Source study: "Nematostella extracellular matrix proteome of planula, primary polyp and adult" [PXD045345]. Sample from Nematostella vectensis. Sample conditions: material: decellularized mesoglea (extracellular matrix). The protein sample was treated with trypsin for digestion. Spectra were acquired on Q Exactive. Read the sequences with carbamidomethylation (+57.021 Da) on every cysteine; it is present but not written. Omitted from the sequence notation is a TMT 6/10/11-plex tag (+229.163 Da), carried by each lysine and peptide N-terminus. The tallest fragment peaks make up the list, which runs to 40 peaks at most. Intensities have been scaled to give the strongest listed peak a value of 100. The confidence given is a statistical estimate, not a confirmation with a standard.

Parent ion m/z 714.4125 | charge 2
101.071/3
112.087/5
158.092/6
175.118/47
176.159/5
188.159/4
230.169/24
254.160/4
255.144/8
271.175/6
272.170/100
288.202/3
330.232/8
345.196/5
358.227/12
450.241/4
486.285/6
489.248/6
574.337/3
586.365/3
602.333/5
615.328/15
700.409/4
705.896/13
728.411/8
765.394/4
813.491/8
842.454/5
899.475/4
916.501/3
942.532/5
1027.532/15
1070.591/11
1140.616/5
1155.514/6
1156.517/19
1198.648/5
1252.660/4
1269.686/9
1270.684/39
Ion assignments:
mz,ion
101.07,immonium Q
112.09,immonium R-NH3
158.09,y1-NH3
175.12,y1
230.17,tag ion
271.18,y2-NH3
288.20,y2
330.23,a1
358.23,b1
486.29,b2
586.37,y5
615.33,b3
700.41,y6
705.90,precursor-NH3++
728.41,b4
813.49,y7
842.45,b5
899.48,b6
942.53,y8
1027.53,b7
1070.59,y9
1140.62,b8
Sequence: QQELNGQILR - high
Elemental formula: C58[13C]4H107N18[15N]O19
Monoisotopic mass: 1426.8095 Da
Precursor mass error: +0.7 ppm
Cleavages seen: 9 of 9
Neutral mass: 1426.810 Da